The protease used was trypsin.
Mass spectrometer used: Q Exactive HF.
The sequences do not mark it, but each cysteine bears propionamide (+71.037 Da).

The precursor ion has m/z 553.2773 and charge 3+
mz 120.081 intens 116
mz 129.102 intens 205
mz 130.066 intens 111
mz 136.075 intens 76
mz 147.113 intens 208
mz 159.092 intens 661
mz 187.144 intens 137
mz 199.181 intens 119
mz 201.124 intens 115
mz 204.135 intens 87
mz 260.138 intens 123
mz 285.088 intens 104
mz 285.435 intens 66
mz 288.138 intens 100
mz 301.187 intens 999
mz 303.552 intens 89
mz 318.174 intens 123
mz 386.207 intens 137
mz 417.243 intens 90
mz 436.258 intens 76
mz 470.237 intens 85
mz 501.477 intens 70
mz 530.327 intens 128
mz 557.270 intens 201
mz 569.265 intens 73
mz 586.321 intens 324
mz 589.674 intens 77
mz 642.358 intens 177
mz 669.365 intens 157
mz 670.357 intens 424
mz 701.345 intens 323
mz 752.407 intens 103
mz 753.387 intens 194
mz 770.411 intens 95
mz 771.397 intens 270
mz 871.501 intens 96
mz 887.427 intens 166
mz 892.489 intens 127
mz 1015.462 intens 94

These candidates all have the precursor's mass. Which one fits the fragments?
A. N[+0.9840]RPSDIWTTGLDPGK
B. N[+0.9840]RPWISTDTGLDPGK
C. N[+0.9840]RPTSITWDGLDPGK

N[+0.9840]RPTSITWDGLDPGK (C).

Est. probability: 0.95
Marked peaks: y1 = 147.113, y2 = 204.135, y3 = 301.187, y6 = 586.321, y7 = 701.345, y8 = 887.427, b4 = 470.237, b5 = 557.270, b6 = 670.357, b7 = 771.397, b7²⁺ = 386.207, y1-H2O = 129.102, b7-H2O = 753.387, a6 = 642.358, internal SI = 201.124, internal TW-CO = 260.138, internal TW = 288.138, Imm-W = 159.092